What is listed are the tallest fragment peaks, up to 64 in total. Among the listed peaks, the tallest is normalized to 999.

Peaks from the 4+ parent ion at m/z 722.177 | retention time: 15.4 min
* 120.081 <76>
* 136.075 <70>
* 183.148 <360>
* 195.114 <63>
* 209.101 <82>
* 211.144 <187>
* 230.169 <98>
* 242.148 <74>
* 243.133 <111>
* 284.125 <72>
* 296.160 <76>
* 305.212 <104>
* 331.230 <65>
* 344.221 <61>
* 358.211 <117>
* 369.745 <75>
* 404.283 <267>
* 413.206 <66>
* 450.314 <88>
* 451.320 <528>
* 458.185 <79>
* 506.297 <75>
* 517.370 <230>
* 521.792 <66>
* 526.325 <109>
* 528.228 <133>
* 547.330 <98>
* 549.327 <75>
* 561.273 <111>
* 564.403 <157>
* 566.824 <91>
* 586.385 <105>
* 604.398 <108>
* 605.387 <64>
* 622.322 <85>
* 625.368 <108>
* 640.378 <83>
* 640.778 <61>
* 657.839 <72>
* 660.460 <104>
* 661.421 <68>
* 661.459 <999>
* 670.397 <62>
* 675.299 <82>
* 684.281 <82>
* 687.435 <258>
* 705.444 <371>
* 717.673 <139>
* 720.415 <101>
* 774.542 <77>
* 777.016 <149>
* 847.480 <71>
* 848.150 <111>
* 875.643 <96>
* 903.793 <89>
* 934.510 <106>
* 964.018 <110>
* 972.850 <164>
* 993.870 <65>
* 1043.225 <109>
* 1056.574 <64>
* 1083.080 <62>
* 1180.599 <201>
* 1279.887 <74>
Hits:
1. [TMTpro]-VISTPPTPIFPISDDVGAIPIK[TMTpro] [0.90]
Modifications: a TMTpro tag on the N-terminus and a TMTpro tag on K22 | Molecular formula: C123[13C]14H223N25[15N]4O37 | Monoisotopic mass: 2884.6811 Da | Bonds covered: 8 of 21 | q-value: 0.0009 | Taxon: Homo sapiens | Neutral mass: 2884.679 Da
Annotated peaks: 451.320 -> y1 +K[TMTpro], 564.403 -> y2 +I, 661.459 -> y3 +P, 331.230 -> y3^2, 774.542 -> y4 +I, 404.283 -> b1 +[TMTpro]-V, 517.370 -> b2 +I, 604.398 -> b3 +S, 705.444 -> b4 +T, 586.385 -> b3-H2O, 687.435 -> b4-H2O, 717.673 -> precursor-H2O^4, 183.148 -> int(PI-CO), 195.114 -> int(PP), 211.144 -> int(PI), 242.148 -> int(GAI), 296.160 -> int(TPP), 358.211 -> int(PIF), 413.206 -> int(PISD), 506.297 -> int(PPTPI), 528.228 -> int(PISDD), 120.081 -> F immonium, 305.212 -> whole tag

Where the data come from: Organism of origin: Homo sapiens. Sample conditions: run type: fraction series; material: spinal cord tissue; extract: high-pH reversed-phase peptide fraction; fraction: 23. Proteins were digested with trypsin. Instrument: Orbitrap Astral (fragmentation by HCD).